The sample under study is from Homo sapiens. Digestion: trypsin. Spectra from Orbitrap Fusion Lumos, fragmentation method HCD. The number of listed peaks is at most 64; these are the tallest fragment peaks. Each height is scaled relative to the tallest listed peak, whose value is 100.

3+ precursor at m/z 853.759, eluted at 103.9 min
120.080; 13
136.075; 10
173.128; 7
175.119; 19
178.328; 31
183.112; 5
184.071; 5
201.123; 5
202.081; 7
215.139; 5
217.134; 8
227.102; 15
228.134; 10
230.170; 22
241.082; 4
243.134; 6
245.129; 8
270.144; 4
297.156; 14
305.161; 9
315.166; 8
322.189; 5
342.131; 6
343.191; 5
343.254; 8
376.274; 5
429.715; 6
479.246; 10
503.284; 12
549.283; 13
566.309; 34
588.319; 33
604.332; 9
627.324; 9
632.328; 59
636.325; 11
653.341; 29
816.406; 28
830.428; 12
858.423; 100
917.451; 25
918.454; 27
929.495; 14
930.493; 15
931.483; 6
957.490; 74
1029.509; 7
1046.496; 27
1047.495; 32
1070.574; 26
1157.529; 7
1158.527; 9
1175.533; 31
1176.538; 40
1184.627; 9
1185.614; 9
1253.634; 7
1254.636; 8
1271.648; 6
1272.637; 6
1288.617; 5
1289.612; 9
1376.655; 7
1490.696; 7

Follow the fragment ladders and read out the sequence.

With m/z 853.759 and charge 3+, the precursor has a neutral mass of 2558.255 Da.

y series, C-terminal residue first, counted from water plus a proton (19.018):
y1 175.119: +156.101 = R
y2 322.189: +147.070 = F
y4 566.309: +244.120 = tentatively F + P, or L/I + M, order unknown
y5 653.341: +87.032 = S
y6 816.406: +163.065 = Y
y7 917.451: +101.045 = T
y8 1046.496: +129.045 = E
y9 1175.533: +129.037 = E
y10 1288.617: +113.084 = L/I
Mass difference, last y ion to MH+: 1270.65 = an unread stretch

The b ladder begins at 1.007 (a proton) and is read from the N-terminus:
b1 343.254: +342.247 = L/I with the terminal +229.16
b2 503.284: +160.030 = C(+57.02)
b3 632.328: +129.044 = E
b5 858.423: +226.095 = tentatively E + P, order unknown
b6 957.490: +99.067 = V
b7 1070.574: +113.084 = L/I
b8 1184.627: +114.053 = N
b9 1271.648: +87.021 = S

Reading, N- to C-terminus: [+229.1629]-LC[+57.0215]E[gap 226.095]VLNSLEETYS[gap 244.120]FR (unresolved stretches are given as masses). L is written for L/I.

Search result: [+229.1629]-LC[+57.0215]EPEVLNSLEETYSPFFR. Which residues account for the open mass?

PE accounts for the 226.095 gap (calc. 226.095).
PF accounts for the 244.120 gap (calc. 244.121).
Calculated mass 2558.257 Da; observed 2558.255 Da.

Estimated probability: 0.99
Identified fragments: {"Imm-F": 120.080, "Imm-Y": 136.075, "internal-SL-CO": 173.128, "y1": 175.119, "internal-SL-H2O": 183.112, "internal-NS-H2O": 184.071, "internal-SL": 201.123, "internal-NS": 202.081, "internal-LE-CO": 215.139, "internal-PF-CO": 217.134, "internal-EP": 227.102, "internal-LN": 228.134, "whole tag": 230.170, "internal-LE": 243.134, "internal-PF": 245.129, "internal-LNS-H2O": 297.156, "y2-NH3": 305.161, "internal-LNS": 315.166, "y2": 322.189, "b1": 343.254, "b2": 503.284, "y4-NH3": 549.283, "y4": 566.309, "a3": 604.332, "b3": 632.328, "y5": 653.341, "y6": 816.406, "a5": 830.428, "b5": 858.423, "y7": 917.451, "y7 isotope": 918.454, "a6": 929.495, "a6 isotope": 930.493, "b6": 957.490, "y8": 1046.496, "y8 isotope": 1047.495, "b7": 1070.574, "y9-H2O": 1157.529, "y9-H2O isotope": 1158.527, "y9": 1175.533, "y9 isotope": 1176.538, "b8": 1184.627, "b9-H2O": 1253.634, "b9-NH3": 1254.636, "b9": 1271.648, "y10": 1288.617}